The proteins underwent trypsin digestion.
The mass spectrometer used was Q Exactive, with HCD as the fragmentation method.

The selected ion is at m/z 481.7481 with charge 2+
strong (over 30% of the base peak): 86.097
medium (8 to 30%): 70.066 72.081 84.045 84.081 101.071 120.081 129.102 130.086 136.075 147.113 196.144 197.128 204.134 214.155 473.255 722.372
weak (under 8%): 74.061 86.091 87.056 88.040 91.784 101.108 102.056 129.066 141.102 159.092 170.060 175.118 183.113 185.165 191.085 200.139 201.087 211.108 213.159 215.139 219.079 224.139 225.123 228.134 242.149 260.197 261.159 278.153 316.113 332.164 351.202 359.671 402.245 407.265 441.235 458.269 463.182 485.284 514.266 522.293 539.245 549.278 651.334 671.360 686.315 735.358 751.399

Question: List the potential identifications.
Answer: LNWM[Oxidation]NLR [0.95]

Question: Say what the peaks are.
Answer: 86.097 [L/I immonium], 175.118 [y1], 228.134 [b2], 671.360 [y5-CH4SO], 735.358 [y5], 159.092 [W immonium], 359.671 [y5-NH3²⁺], 402.245 [y3], 211.108 [b2-NH3], 549.278 [y4], 200.139 [a2], 87.056 [N immonium], 485.284 [y4-CH4SO]
Further peaks fit a co-eluting peptide: QLAEDFLK [z=2] - 147.113 [y1], 242.149 [b2], 260.197 [y2], 407.265 [y3], 522.293 [y4], 651.334 [y5], 722.372 [y6]